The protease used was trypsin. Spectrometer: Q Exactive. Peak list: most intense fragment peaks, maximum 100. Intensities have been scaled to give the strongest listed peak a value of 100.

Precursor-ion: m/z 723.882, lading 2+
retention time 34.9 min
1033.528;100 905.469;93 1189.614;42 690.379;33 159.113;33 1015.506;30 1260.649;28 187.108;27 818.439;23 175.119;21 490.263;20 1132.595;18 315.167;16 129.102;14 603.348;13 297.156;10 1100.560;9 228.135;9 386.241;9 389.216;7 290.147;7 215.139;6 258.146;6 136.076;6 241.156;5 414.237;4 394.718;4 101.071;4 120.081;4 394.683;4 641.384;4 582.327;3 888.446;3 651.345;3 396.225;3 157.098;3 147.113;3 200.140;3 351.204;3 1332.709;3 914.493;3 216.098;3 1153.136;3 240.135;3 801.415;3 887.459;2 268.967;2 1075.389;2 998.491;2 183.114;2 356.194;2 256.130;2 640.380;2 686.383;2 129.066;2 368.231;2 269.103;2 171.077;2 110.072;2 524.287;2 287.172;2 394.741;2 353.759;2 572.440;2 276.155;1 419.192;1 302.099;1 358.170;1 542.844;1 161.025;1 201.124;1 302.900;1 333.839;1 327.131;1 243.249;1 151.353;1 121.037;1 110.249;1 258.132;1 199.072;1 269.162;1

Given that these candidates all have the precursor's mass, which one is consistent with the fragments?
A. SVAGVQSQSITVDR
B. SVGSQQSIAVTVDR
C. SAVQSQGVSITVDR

A. Looking at matched b and y ions, we get 16 for A, 6 for B and 8 for C.

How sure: 0.99
Annotation: y1 175.119, y2 290.147, y3 389.216, y4 490.263, y5 603.348, y6 690.379, y7 818.439, y8 905.469, y9 1033.528, y10 1132.595, y11 1189.614, y12 1260.649, b2 187.108, b3 258.146, b4 315.167, b5 414.237, y7-NH3 801.415, y8-H2O 887.459, y8-NH3 888.446, b3-H2O 240.135, b4-H2O 297.156, b5-H2O 396.225, b6-H2O 524.287, a2 159.113, a4 287.172, a5 386.241, AG internal 129.066, GV-CO internal 129.102, GV internal 157.098, SI-H2O internal 183.114, VQ-CO internal 200.140, SI internal 201.124, IT internal 215.139, QS internal 216.098, VQ internal 228.135, AGVQ internal 356.194, Imm-Q 101.071